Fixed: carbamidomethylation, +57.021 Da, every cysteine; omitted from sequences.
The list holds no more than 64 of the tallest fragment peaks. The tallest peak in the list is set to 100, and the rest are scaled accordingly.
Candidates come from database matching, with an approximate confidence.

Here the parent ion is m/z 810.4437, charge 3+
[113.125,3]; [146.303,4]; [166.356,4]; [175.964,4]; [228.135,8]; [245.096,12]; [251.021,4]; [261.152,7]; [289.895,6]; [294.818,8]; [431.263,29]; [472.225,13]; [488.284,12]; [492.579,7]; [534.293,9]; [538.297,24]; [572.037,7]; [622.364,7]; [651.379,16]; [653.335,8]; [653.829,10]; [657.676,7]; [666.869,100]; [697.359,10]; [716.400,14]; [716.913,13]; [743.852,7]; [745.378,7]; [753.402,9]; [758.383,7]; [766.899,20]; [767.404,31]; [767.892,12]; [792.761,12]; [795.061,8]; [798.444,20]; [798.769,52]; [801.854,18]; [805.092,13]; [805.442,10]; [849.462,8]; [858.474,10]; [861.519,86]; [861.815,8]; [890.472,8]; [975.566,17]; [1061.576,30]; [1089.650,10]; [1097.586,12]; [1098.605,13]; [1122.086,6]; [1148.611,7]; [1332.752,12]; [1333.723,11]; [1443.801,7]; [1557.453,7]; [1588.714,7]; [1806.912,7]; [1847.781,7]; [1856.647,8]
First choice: MISVFYTAVTPMLNPIIYSLR
Confidence: 0.60
Neutral mass: 2428.309 Da
Peaks accounted for: [(861.519, "y7"), (431.263, "y7^2+"), (538.297, "y4"), (975.566, "y8"), (651.379, "y5"), (488.284, "y8^2+")]

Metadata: Recorded for this sample: run type: standard. Fragmentation: HCD. Material: synthetic peptides.